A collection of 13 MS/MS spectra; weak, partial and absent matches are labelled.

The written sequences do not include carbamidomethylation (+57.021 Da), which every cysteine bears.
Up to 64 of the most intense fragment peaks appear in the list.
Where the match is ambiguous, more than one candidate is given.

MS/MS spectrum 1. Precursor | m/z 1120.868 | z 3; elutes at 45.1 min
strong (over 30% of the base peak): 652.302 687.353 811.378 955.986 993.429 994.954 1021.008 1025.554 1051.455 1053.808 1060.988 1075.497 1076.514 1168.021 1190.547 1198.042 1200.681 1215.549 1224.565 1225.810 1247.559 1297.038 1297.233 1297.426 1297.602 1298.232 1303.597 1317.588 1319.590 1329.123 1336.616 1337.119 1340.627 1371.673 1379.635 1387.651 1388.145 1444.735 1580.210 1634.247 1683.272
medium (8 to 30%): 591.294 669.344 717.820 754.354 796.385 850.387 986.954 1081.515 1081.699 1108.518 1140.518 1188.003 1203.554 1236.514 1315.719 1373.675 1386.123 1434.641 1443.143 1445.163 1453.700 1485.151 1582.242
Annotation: 850.387 y8, 1075.497 y10, 1303.597 y12, 652.302 y12++, 1434.641 y13, 717.820 y13++, 986.954 y19++, 1168.021 y22++, 1224.565 y23++, 1337.119 y25++, 687.353 b6, 1025.554 b9, 1387.651 b12, 1051.455 y20-H2O++, 1215.549 y23-H2O++, 669.344 b6-H2O
Best match: ETEIITPQISQM[+15.9949]PVEAAAMPMPQAQSTDSNK selected as M+1 (75%); alternatively ETEIITPQISQMPVEAAAM[+15.9949]PMPQAQSTDSNK selected as M+1 (10%)

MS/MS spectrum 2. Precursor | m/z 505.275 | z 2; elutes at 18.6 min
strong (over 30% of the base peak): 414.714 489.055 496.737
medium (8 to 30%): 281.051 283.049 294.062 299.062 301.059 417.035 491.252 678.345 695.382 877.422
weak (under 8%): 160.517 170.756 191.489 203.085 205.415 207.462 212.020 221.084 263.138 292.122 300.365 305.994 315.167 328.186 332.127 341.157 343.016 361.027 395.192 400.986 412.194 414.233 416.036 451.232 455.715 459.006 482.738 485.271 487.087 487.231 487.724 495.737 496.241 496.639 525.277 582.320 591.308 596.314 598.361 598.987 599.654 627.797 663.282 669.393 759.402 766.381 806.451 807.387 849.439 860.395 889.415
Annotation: 341.157 y3, 412.194 y4, 525.277 y5, 596.314 y6, 695.382 y7, 315.167 b4, 414.233 b5, 485.271 b6, 598.361 b7, 669.393 b8, 806.451 b9
Best match: SGAVVAIAHAN (85%)
Calculated mass: 1008.5352 Da

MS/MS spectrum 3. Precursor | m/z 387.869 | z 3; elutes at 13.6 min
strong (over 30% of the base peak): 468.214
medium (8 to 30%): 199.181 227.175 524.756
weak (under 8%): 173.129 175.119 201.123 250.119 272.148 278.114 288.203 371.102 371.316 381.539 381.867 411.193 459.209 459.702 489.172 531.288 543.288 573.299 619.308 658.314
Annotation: 543.288 y5, 272.148 y5++, 658.314 y6, 411.193 y7++, 468.214 y8++, 524.756 y9++, 227.175 b2, 619.308 b5, 459.209 y8-H2O++, 459.702 y8-NH3++, 199.181 a2, 381.867 prec-H2O+++, 250.119 internal-NY-CO, 278.114 internal-NY
Best match: LINYDTTHGK (99%)
Calculated mass: 1160.5826 Da

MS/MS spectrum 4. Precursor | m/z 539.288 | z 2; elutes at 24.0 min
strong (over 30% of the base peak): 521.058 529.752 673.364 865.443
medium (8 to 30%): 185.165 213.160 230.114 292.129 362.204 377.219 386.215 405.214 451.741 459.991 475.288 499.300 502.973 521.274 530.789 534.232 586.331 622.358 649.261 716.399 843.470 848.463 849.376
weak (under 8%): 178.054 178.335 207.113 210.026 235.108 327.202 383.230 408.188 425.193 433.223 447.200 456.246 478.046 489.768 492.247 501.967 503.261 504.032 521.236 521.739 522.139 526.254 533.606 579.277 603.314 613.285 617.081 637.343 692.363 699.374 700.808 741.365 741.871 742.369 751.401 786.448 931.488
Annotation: 230.114 y2, 386.215 y3, 499.300 y4, 586.331 y5, 673.364 y6, 786.448 y7, 843.470 y8, 235.108 b2, 292.129 b3, 405.214 b4, 492.247 b5, 579.277 b6, 692.363 b7, 848.463 b8, 207.113 a2, 377.219 a4
Best match: AYGISSIRPN (99%)
Calculated mass: 1076.5615 Da

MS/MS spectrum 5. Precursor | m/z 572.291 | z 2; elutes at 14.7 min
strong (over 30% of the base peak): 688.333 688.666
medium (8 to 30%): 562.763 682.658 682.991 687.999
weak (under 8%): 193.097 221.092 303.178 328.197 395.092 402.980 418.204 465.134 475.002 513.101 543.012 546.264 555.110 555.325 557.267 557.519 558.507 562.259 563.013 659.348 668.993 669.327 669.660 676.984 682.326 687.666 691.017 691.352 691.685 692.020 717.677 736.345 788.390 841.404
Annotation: 303.178 y2, 418.204 y3, 546.264 y4, 659.348 y5, 788.390 y6, 841.404 b8
Best match: VGAQELQDQR (85%)
Calculated mass: 1142.5680 Da

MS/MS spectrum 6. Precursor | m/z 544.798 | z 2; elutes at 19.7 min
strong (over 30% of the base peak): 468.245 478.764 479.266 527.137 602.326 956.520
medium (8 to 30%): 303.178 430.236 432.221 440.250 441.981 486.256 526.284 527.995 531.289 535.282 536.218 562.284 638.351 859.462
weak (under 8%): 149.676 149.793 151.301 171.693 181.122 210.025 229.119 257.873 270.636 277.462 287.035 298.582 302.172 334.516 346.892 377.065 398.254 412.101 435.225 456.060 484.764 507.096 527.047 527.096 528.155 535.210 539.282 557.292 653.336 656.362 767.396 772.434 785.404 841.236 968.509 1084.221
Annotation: 303.178 y3, 432.221 y4, 531.289 y5, 602.326 y6, 772.434 y8, 859.462 y9, 430.236 y9++, 229.119 b2, 486.256 b5, 557.292 b6, 656.362 b7, 785.404 b8, 468.245 b5-H2O, 539.282 b6-H2O, 638.351 b7-H2O, 767.396 b8-H2O, 535.282 prec-H2O++
Best match: EVSGIAVEGAR selected as M+1 (90%)
Calculated mass: 1086.5669 Da

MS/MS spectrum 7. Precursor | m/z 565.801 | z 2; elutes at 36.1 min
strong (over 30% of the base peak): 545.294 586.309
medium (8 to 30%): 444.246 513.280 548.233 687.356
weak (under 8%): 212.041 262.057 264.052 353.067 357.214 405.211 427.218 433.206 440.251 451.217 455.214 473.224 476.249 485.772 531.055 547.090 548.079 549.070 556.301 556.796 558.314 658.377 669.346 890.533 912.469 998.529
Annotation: 444.246 y4, 545.294 y5, 658.377 y6, 473.224 b4, 586.309 b5, 687.356 b6, 912.469 b8, 427.218 y4-NH3, 455.214 b4-H2O, 669.346 b6-H2O, 558.314 a5, 556.796 prec-H2O++, 440.251 internal-ITPQ
Best match: ETEIITPQIS (90%)
Calculated mass: 1129.5867 Da

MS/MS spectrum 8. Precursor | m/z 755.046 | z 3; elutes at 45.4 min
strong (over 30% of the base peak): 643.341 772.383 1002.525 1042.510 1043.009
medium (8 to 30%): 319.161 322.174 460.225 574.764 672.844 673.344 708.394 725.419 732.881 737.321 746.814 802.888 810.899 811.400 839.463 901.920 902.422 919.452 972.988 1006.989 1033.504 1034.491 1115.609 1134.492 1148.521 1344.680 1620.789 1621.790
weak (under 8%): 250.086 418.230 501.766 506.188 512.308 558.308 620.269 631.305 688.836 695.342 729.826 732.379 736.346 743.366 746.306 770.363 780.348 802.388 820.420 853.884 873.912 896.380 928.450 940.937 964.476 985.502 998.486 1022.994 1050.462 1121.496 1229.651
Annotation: 319.161 y3, 418.230 y4, 643.341 y6, 322.174 y6++, 772.383 y7, 919.452 y8, 460.225 y8++, 1148.521 y10, 574.764 y10++, 631.305 y11++, 940.937 y16++, 512.308 b5, 725.419 b7, 839.463 b8, 1002.525 b9, 1115.609 b10, 1229.651 b11, 1344.680 b12, 1620.789 b14, 902.422 y8-NH3, 708.394 b7-NH3, 985.502 b9-NH3, 506.188 internal-NDFE, 1621.790 b14 iso1
Best match: VGLIENVNYLNDFEPQVGDK (99%)
Calculated mass: 2262.1168 Da

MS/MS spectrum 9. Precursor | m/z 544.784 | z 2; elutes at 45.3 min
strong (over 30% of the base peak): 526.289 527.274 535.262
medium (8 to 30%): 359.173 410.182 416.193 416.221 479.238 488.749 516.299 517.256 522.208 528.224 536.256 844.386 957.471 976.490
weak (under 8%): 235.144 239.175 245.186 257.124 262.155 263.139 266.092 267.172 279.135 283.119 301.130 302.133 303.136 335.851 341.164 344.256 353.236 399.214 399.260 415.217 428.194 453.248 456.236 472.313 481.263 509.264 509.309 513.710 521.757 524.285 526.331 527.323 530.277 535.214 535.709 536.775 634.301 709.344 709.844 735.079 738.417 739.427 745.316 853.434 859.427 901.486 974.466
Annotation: 245.186 y2, 344.256 y3, 472.313 y4, 745.316 b7, 844.386 b8, 957.471 b9
Best match: FGDPEAQVLL (75%)

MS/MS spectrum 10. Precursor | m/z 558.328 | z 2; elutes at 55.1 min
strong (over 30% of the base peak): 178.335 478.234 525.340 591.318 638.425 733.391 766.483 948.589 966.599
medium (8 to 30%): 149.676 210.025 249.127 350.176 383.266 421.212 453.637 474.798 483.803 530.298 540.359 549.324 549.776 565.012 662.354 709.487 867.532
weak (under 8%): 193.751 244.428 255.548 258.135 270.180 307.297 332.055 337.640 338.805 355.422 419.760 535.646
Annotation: 249.127 y2, 350.176 y3, 421.212 y4, 478.234 y5, 591.318 y6, 662.354 y7, 733.391 y8, 270.180 b3, 383.266 b4, 525.340 b6, 638.425 b7, 766.483 b9, 867.532 b10, 966.599 b11, 948.589 b11-H2O, 549.324 prec-H2O++
Best match: VGIIAALGATVM (99%)
Calculated mass: 1114.6420 Da

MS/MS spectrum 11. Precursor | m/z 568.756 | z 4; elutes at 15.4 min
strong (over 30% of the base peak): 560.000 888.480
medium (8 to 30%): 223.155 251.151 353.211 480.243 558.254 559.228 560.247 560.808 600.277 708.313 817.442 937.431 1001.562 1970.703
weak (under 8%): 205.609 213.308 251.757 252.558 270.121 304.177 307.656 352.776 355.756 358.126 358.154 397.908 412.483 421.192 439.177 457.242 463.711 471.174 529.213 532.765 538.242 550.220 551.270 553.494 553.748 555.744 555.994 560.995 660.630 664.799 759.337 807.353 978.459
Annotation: 457.242 y4, 600.277 y10++, 664.799 y11++, 708.313 y12++, 529.213 b4, 807.353 y14-NH3++, 463.711 b8-H2O++
Best match: YNHNINTSENYHDNVVTTH (90%)
Calculated mass: 2270.9941 Da

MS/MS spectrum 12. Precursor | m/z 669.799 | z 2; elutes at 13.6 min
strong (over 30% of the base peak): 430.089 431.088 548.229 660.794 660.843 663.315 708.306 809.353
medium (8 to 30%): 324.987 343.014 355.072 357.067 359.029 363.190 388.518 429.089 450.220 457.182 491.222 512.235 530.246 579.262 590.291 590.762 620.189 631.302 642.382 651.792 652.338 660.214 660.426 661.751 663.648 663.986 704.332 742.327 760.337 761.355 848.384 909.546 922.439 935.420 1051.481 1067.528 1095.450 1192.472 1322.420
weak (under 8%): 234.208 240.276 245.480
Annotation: 363.190 y3, 450.220 y4, 579.262 y5, 708.306 y6, 809.353 y7, 922.439 y8, 1051.481 y9, 590.762 y10++, 530.246 b5, 760.337 b7, 512.235 b5-H2O, 742.327 b7-H2O, 660.794 prec-H2O++
Best match: ASEELTEESESK (99%)
Calculated mass: 1337.5834 Da

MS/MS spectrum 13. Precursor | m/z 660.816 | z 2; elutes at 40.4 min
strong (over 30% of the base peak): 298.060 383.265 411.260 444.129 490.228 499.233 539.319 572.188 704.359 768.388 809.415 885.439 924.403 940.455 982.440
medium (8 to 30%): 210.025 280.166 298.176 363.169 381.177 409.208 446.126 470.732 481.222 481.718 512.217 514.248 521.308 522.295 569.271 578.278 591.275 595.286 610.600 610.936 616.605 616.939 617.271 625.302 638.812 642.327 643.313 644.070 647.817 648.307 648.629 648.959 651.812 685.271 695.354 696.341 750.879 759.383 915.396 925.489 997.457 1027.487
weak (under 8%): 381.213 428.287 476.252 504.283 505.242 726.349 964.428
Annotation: 381.177 y3, 512.217 y4, 625.302 y5, 726.349 y6, 595.286 b5, 809.415 b7, 940.455 b8, 470.732 b8++, 1027.487 b9, 514.248 b9++, 578.278 b10++, 363.169 y3-H2O, 505.242 b9-H2O++, 569.271 b10-H2O++, 651.812 prec-H2O++
Best match: HSQIETIMSQF (99%)
Calculated mass: 1319.6180 Da

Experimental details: The sample was sourced from Staphylococcus aureus. Activity-based protein profiling was used to find active retaining glycosidases in methicillin-resistant Staphylococcus aureus as possible drug targets. Live USA300 JE2 cells were labelled with a cocktail of three biotinylated glycosidase probes or with DMSO vehicle, in three biological replicates, and the probe-bound proteins were enriched on streptavidin and identified by LC-MS/MS. Candidate enzymes were then tested by CRISPRi silencing for growth, biofilm formation and virulence. Experimental condition: strain: USA300 JE2; material: cells; medium: tryptic soy agar with 100 mM MgCl2; time: 24 h growth; extract: streptavidin enrichment of probe-labelled proteins. For digestion, trypsin was used. Mass spectrometer: LTQ Orbitrap. Fragmentation method: CID.